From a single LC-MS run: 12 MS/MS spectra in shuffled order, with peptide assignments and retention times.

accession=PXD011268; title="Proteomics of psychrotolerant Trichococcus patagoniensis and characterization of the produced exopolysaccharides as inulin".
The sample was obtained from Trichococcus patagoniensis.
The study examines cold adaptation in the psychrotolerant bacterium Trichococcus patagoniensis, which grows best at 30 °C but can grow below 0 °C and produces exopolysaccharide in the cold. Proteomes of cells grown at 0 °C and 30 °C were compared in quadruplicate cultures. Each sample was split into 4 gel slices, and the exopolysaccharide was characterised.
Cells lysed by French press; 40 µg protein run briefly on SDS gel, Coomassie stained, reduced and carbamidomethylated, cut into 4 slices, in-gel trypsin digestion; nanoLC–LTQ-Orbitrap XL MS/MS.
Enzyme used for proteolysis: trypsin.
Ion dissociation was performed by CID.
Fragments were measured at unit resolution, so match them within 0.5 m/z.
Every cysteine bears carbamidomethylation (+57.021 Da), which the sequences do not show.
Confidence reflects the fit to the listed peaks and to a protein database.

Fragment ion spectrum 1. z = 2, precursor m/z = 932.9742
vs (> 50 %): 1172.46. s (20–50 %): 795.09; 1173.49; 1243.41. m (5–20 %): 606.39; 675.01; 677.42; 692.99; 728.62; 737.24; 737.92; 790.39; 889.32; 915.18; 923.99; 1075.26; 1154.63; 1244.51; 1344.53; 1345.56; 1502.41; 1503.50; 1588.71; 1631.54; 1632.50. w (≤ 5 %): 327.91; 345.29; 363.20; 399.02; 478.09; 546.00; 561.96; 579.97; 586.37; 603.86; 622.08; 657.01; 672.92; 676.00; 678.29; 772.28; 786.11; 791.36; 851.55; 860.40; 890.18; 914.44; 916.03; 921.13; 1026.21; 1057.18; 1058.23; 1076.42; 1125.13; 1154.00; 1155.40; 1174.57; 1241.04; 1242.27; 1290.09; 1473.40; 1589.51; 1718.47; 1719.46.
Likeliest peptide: YIDETAPWVLAKDESK (confidence 99%)
Interpreted peaks: {"363.20": "y3", "478.09": "y4", "622.08": "b5", "672.92": "y12 2+", "675.01": "b6-H2O", "676.00": "b6-H2O isotope", "677.42": "y6", "678.29": "y6 isotope", "692.99": "b6", "737.24": "y13 2+", "790.39": "y7 or b7", "795.09": "y14 2+", "889.32": "y8", "890.18": "y8 isotope", "923.99": "parent-H2O 2+", "1172.46": "y10", "1173.49": "y10 isotope", "1243.41": "y11", "1244.51": "y11 isotope", "1344.53": "y12", "1345.56": "y12 isotope", "1502.41": "b13", "1503.50": "b13 isotope", "1588.71": "y14", "1631.54": "b14", "1632.50": "b14 isotope", "1718.47": "b15", "1719.46": "b15 isotope"}
RT: 33.9 min

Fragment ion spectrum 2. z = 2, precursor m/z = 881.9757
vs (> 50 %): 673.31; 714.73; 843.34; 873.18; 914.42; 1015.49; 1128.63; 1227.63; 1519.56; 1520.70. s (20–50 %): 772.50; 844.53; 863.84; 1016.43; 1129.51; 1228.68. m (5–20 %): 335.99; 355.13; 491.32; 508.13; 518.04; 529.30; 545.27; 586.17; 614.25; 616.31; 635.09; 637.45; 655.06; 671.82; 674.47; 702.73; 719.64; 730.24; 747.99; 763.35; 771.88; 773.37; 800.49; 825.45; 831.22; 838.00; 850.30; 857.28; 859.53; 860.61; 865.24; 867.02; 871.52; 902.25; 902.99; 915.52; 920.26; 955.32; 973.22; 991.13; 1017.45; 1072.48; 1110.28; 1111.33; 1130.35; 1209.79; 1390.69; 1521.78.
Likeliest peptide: YGDTVVLTAAVGSREPK (confidence 99%)
Interpreted peaks: {"335.99": "b3", "355.13": "y3-H2O", "529.30": "y4", "614.25": "y12 2+", "616.31": "y5", "673.31": "y6", "674.47": "y6 isotope", "714.73": "y14 2+", "730.24": "b7-H2O", "771.88": "y15 2+", "772.50": "y7", "773.37": "y7 isotope", "800.49": "y16 2+", "825.45": "y8-H2O", "843.34": "y8", "844.53": "y8 isotope", "873.18": "parent-H2O 2+", "914.42": "y9", "915.52": "y9 isotope", "920.26": "b9", "1015.49": "y10", "1016.43": "y10 isotope", "1072.48": "b11-H2O", "1128.63": "y11", "1209.79": "y12-H2O", "1227.63": "y12", "1228.68": "y12 isotope", "1390.69": "b14"}
RT: 26.6 min

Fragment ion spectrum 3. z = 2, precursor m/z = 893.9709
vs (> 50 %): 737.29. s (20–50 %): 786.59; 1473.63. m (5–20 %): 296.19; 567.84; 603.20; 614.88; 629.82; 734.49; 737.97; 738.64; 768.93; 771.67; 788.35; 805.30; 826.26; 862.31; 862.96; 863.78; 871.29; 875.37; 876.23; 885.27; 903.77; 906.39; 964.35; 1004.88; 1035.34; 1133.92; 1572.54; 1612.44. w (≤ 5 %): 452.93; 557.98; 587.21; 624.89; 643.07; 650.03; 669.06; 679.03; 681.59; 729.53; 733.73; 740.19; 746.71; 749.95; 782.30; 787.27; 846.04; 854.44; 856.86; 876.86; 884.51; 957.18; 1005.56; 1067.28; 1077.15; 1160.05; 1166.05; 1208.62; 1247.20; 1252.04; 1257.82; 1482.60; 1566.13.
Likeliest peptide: LTVPEELVTAMLEADR (confidence 99%)
Interpreted peaks: {"296.19": "b3-H2O", "603.20": "y5", "737.29": "y13 2+", "782.30": "b7", "786.59": "y14 2+", "787.27": "y7-H2O", "788.35": "y7-NH3", "805.30": "y7", "906.39": "y8", "964.35": "b9-H2O", "1005.56": "y9", "1035.34": "b10-H2O", "1473.63": "y13"}
RT: 57.1 min

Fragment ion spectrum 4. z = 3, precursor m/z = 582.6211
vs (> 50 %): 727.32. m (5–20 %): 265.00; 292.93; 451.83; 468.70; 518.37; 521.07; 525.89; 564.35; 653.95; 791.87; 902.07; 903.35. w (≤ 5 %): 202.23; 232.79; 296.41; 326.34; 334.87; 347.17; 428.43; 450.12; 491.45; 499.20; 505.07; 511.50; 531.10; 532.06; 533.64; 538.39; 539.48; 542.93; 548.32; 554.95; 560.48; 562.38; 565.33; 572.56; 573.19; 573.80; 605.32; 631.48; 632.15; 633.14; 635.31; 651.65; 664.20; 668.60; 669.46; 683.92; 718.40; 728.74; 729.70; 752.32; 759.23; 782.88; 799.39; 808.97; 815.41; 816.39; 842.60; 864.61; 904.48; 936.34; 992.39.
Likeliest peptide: YEFNNAYRDILAEK (confidence 99%)
Interpreted peaks: {"451.83": "b7 2+", "653.95": "y11 2+", "727.32": "y12 2+"}
RT: 34.5 min

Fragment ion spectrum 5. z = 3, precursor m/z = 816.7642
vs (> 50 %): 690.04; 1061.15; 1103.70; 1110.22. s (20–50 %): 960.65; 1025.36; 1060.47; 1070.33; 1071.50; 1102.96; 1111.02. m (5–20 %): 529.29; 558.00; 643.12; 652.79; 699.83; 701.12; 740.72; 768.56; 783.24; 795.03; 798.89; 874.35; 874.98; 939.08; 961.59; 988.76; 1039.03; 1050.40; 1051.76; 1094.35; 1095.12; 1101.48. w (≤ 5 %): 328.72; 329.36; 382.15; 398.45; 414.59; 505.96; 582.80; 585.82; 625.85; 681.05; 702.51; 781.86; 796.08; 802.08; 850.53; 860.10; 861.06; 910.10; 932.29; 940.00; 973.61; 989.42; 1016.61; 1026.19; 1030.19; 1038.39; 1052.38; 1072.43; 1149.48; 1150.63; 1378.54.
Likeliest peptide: TKVAEGDIVHRGDPLTEGSIEPK (confidence 99%)
Interpreted peaks: {"382.15": "b4-H2O", "529.29": "b5", "690.04": "b13 2+", "699.83": "y13 2+", "701.12": "b7", "795.03": "b15 2+", "874.35": "y16 2+", "910.10": "b17 2+", "960.65": "y18 2+", "1025.36": "y19 2+", "1038.39": "b20 2+", "1050.40": "b10", "1052.38": "y10-H2O", "1060.47": "y20 2+", "1070.33": "y10", "1071.50": "y10 isotope", "1094.35": "b21-H2O 2+ or b21-NH3 2+", "1101.48": "y21-NH3 2+ or y21-H2O 2+", "1102.96": "b21 2+", "1110.22": "y21 2+", "1378.54": "b13"}
RT: 23.3 min

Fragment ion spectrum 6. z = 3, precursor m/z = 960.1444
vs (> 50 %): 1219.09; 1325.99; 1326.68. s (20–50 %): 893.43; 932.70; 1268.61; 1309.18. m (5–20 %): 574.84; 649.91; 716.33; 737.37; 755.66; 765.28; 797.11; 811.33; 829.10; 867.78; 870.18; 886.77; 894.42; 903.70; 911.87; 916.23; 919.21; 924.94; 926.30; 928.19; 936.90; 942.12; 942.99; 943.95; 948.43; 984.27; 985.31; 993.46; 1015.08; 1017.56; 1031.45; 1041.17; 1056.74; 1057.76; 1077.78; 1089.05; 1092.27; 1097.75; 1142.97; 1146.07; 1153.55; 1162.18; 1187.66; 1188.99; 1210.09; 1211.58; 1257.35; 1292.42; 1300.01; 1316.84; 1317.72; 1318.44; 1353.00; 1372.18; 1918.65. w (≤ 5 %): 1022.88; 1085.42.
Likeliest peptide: NIDVNECVAEINKSANTIQDFLQSR (confidence 99%)
Interpreted peaks: {"765.28": "y6", "811.33": "y14 2+", "829.10": "b15 2+", "867.78": "y15 2+", "893.43": "y7", "894.42": "y7 isotope", "926.30": "b8-H2O", "928.19": "b17-H2O 2+ or b17-NH3 2+", "932.70": "y16 2+", "936.90": "b17 2+", "984.27": "b18-H2O 2+", "993.46": "b18 2+", "1017.56": "y18 2+", "1057.76": "b19 2+", "1097.75": "y19 2+", "1162.18": "y20 2+", "1210.09": "y21-H2O 2+", "1219.09": "y21 2+", "1257.35": "b11", "1268.61": "y22 2+", "1292.42": "y11", "1300.01": "b23-H2O 2+", "1309.18": "b23 2+", "1325.99": "y23 2+"}
RT: 51.7 min

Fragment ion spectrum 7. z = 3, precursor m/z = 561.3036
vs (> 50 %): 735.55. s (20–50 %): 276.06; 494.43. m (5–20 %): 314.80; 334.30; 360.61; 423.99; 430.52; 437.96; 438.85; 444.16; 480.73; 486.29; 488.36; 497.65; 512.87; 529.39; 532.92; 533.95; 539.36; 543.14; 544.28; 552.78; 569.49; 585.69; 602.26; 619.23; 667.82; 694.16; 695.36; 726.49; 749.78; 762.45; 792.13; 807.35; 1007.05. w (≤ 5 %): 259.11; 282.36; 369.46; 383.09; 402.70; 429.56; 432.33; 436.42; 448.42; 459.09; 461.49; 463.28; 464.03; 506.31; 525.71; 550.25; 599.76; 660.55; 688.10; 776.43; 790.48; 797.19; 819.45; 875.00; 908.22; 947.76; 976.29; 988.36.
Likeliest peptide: VLAVHNQLITEDMAK (confidence 99%)
Interpreted peaks: {"383.09": "b4", "486.29": "b9-NH3 2+ or b9-H2O 2+", "494.43": "b9 2+", "694.16": "y6", "695.36": "y6 isotope", "726.49": "y13-H2O 2+", "735.55": "y13 2+", "762.45": "b7", "792.13": "y14 2+", "807.35": "y7"}
RT: 27.5 min

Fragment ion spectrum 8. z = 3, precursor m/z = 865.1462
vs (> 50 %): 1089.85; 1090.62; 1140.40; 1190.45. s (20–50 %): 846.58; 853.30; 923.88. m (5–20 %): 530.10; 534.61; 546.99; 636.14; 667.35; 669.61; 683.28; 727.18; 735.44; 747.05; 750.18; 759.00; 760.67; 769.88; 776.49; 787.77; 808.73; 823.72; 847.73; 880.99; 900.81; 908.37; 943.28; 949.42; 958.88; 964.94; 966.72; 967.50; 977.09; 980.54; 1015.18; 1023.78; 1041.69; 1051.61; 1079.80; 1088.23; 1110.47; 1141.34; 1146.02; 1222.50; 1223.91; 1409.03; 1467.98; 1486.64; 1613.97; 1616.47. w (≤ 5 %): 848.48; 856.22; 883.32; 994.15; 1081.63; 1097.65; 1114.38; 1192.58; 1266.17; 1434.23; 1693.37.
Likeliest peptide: TLVTPEEIPQVLKDAIVSIEDQR (confidence 99%)
Interpreted peaks: {"530.10": "y4-NH3", "546.99": "y4", "727.18": "y19 3+", "760.67": "y20 3+", "846.58": "y7", "847.73": "y7 isotope", "856.22": "y15 2+", "883.32": "b8", "923.88": "b17 2+", "958.88": "b18-H2O 2+ or b18-NH3 2+", "977.09": "y17 2+", "980.54": "b9", "1015.18": "b19-H2O 2+", "1041.69": "y18 2+", "1089.85": "y19 2+", "1140.40": "y20 2+", "1146.02": "b21 2+", "1190.45": "y21 2+", "1613.97": "y14"}
RT: 57.2 min

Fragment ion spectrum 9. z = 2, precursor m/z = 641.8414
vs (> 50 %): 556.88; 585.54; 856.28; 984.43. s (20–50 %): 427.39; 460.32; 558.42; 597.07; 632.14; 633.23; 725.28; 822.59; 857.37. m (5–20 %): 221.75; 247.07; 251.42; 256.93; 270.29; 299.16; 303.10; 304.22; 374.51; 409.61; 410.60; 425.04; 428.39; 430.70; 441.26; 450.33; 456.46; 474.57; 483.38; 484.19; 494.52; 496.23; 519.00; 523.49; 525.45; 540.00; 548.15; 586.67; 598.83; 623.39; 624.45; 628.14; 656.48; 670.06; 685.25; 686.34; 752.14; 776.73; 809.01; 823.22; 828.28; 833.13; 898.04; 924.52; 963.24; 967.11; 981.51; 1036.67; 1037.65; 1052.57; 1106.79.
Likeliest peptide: IGKQMQFFGAR (confidence 99%)
Interpreted peaks: {"299.16": "b3", "303.10": "y3", "427.39": "b4", "428.39": "b4 isotope", "450.33": "y4", "556.88": "y9 2+", "558.42": "b5", "585.54": "y10 2+", "597.07": "y5", "686.34": "b6", "725.28": "y6", "856.28": "y7", "857.37": "y7 isotope", "984.43": "y8", "1037.65": "b9"}
RT: 27.2 min

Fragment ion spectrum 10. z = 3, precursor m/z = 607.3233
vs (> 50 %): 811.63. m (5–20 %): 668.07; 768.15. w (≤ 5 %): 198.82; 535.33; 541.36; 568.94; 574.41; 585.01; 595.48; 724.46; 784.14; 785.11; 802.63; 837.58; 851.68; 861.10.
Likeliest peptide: VVSSITSHSAGYLNKEK (confidence 99%)
Interpreted peaks: {"595.48": "b12 2+", "668.07": "y12 2+", "724.46": "y13 2+", "768.15": "y14 2+", "802.63": "y15-H2O 2+", "811.63": "b8 or y15 2+", "861.10": "y16 2+"}
RT: 17.2 min

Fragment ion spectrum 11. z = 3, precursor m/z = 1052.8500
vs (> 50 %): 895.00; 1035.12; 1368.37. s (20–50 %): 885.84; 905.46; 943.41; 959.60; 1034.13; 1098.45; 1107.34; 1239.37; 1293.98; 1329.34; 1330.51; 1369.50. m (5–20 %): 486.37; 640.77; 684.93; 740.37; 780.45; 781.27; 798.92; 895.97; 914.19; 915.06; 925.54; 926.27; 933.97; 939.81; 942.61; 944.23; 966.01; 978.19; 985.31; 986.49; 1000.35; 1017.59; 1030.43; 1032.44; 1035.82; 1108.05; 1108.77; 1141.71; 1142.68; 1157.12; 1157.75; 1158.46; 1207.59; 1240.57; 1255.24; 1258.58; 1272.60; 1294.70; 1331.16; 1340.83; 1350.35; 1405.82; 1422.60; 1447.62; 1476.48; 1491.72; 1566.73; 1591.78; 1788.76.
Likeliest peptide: ISIKQPDGTLWEPTNFGDTISNTYMTAR (confidence 99%)
Interpreted peaks: {"684.93": "b12 2+", "885.84": "y16-H2O 2+", "895.00": "y16 2+", "905.46": "b16-H2O 2+", "914.19": "b16 2+", "933.97": "b17-H2O 2+", "943.41": "y8 or b17 2+", "959.60": "y17 2+", "1000.35": "b18 2+", "1098.45": "b20-H2O 2+", "1107.34": "b20 2+", "1108.77": "y19 2+", "1141.71": "b21-H2O 2+", "1157.12": "y10", "1239.37": "b11", "1240.57": "b11 isotope", "1255.24": "y11-NH3", "1258.58": "b23 2+", "1293.98": "y23 2+", "1329.34": "y12", "1330.51": "y12 isotope", "1331.16": "b24-H2O 2+", "1350.35": "b12-H2O", "1368.37": "b12", "1369.50": "b12 isotope", "1405.82": "b25 2+", "1476.48": "y13", "1491.72": "b27 2+", "1566.73": "b14", "1788.76": "y16"}
RT: 43.6 min

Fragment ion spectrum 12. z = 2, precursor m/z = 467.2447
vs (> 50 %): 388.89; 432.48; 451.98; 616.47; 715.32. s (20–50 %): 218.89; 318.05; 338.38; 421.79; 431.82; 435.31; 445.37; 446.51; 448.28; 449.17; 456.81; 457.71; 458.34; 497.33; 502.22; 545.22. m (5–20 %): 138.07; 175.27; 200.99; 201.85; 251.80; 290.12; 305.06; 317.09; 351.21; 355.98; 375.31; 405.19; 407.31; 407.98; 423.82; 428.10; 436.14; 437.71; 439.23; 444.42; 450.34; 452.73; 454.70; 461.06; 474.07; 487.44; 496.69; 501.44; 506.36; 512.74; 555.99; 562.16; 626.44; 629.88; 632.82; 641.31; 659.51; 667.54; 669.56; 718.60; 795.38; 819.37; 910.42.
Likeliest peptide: AM[+15.9949]VAIGAER (confidence 99%)
Interpreted peaks: {"175.27": "y1", "200.99": "b2-H2O", "218.89": "b2", "290.12": "a3", "318.05": "b3", "375.31": "y3", "388.89": "b4", "432.48": "y4", "458.34": "parent-H2O 2+", "502.22": "b5", "545.22": "y5", "616.47": "y6", "715.32": "y7"}
RT: 14.3 min